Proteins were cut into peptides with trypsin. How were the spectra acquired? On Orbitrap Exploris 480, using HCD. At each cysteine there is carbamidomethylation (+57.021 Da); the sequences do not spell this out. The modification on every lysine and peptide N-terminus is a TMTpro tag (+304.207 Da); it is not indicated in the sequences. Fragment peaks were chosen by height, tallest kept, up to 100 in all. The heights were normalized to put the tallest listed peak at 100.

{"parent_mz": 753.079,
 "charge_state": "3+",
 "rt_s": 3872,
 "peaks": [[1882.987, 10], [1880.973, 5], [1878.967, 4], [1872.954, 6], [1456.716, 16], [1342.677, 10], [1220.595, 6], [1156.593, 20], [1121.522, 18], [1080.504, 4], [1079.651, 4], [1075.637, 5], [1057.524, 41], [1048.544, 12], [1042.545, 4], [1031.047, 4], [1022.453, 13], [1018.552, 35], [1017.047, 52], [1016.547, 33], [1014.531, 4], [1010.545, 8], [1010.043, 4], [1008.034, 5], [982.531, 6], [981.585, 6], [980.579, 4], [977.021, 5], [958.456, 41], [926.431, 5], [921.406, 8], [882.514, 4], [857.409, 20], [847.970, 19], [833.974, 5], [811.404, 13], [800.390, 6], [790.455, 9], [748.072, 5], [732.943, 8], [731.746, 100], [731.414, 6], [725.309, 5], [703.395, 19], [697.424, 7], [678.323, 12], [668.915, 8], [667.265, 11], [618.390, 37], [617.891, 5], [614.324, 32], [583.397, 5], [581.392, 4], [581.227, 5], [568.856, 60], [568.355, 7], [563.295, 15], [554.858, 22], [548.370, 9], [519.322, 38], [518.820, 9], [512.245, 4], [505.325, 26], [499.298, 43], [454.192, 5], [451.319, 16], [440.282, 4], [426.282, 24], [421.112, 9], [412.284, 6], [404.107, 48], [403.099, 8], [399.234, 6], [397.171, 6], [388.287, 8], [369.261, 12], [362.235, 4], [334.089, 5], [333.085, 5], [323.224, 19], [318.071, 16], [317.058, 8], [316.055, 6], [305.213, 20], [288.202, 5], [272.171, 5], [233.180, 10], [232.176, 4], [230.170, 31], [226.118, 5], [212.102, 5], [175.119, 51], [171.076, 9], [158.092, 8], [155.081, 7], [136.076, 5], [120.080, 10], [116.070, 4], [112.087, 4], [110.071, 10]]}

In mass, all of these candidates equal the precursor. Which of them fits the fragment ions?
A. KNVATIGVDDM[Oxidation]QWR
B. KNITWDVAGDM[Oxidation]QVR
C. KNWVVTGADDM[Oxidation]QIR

The answer is C. Count the b and y ions that match: 5 for A, 3 for B and 18 for C.

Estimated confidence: 0.99
What each peak is:
112.087	imm R-NH3
158.092	y1-NH3
175.119	y1
288.202	y2
305.213	intact tag
369.261	b1²⁺
399.234	y3-NH3
426.282	b2²⁺
499.298	y4-CH4SO
519.322	b3²⁺
563.295	y4
568.856	b4²⁺
614.324	y5-CH4SO
618.390	b5²⁺
668.915	b6²⁺
678.323	y5
697.424	b7²⁺
731.746	p-CH4SO³⁺
732.943	b8²⁺
790.455	b9²⁺
800.390	y7-CH4SO
847.970	b10²⁺
857.409	y8-CH4SO
921.406	y8
958.456	y9-CH4SO
1022.453	y9
1057.524	y10-CH4SO
1121.522	y10
1156.593	y11-CH4SO
1220.595	y11
1342.677	y12-CH4SO
1456.716	y13-CH4SO